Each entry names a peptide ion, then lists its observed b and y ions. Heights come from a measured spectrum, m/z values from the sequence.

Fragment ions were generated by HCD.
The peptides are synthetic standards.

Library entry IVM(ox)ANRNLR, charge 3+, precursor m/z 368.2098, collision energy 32
175.119 (0.80) y1
213.160 (0.19) b2
279.677 (0.05) y4²⁺
288.203 (0.12) y2
336.699 (0.11) y5²⁺
360.195 (0.02) b3
372.217 (0.86) y6²⁺
402.246 (0.23) y3
445.735 (1.00) y7²⁺
495.269 (0.89) y8²⁺
558.347 (0.01) y4
672.390 (0.03) y5
743.427 (0.03) y6
815.419 (0.02) b7

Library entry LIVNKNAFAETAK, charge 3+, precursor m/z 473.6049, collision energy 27
147.113 (0.04) y1
218.150 (0.02) y2
227.175 (0.21) b2
260.142 (0.01) y5²⁺
319.198 (0.04) y3
326.244 (0.01) b3
333.676 (0.01) y6²⁺
369.195 (0.01) y7²⁺
377.235 (0.01) b7²⁺
426.217 (0.01) y8²⁺
448.240 (0.03) y4
490.264 (0.11) y9²⁺
519.277 (0.13) y5
547.285 (0.19) y10²⁺
596.820 (1.00) y11²⁺
653.362 (0.19) y12²⁺
666.346 (0.08) y6
682.425 (0.01) b6
737.383 (0.05) y7
753.462 (0.03) b7
851.426 (0.09) y8
979.521 (0.03) y9
1093.564 (0.01) y10

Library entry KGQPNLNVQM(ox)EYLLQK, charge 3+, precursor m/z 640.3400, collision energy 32
147.113 (0.38) y1
186.124 (0.14) b2
263.143 (0.15) b5²⁺
275.171 (0.30) y2
314.182 (0.57) b3
319.685 (0.10) b6²⁺
376.706 (0.19) b7²⁺
388.255 (0.46) y3
411.235 (0.05) b4
426.240 (0.23) b8²⁺
470.744 (0.06) y7²⁺
490.270 (0.04) b9²⁺
501.340 (0.34) y4
525.278 (0.48) b5
534.773 (0.09) y8²⁺
563.787 (0.11) b10²⁺
584.308 (0.04) y9²⁺
628.309 (0.07) b11²⁺
638.362 (0.51) b6
641.329 (0.20) y10²⁺
664.403 (0.38) y5
709.840 (0.04) b12²⁺
752.405 (1.00) b7
766.382 (0.02) b13²⁺
793.445 (0.44) y6
803.419 (0.06) y13²⁺
851.473 (0.47) b8
940.481 (0.55) y7
979.532 (0.16) b9
1068.539 (0.22) y8
1167.608 (0.03) y9
1255.610 (0.03) b11
1281.651 (0.02) y10

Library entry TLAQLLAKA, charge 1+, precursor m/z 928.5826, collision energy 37
215.139 (1.00) b2
218.150 (0.24) y2
286.176 (0.45) b3
289.187 (0.16) y3
402.271 (0.12) y4
414.235 (0.59) b4
515.355 (0.06) y5
527.319 (0.35) b5
640.403 (0.04) b6
711.440 (0.02) b7
714.451 (0.03) y7